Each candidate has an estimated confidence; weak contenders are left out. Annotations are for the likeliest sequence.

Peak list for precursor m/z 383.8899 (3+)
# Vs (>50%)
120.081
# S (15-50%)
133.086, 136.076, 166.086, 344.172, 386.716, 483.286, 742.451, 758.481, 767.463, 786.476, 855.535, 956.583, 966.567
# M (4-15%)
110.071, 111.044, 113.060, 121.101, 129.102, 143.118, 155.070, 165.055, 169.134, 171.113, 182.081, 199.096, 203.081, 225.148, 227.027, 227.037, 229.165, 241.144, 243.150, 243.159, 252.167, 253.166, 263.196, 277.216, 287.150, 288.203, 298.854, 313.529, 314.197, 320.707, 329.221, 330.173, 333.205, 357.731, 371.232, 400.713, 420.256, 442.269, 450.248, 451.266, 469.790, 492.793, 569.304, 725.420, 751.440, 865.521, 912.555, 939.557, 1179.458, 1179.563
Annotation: {"y1": 166.086, "b6": 786.476, "b7(2+)": 442.269, "b8(2+)": 492.793, "b7-H2O": 865.521, "b8-H2O": 966.567, "a6": 758.481, "immonium F": 120.081}
Sequence: RRKMLTPTF
Confidence: fairly confident, 90%
Modified residues: none
Calculated mass: 1148.6488 Da
Matched intensity: 32%
Bond coverage: 3 of 8
Taxon: Homo sapiens

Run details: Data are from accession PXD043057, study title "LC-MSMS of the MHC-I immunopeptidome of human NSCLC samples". The sample was sourced from Homo sapiens. Experimental condition: material: lung tumor tissue; clinical group: non-small cell lung carcinoma; extract: MHC class I immunoprecipitation (W6/32), eluted peptides. Enzyme: none (no digestion step). Instrument of acquisition: orbitrap.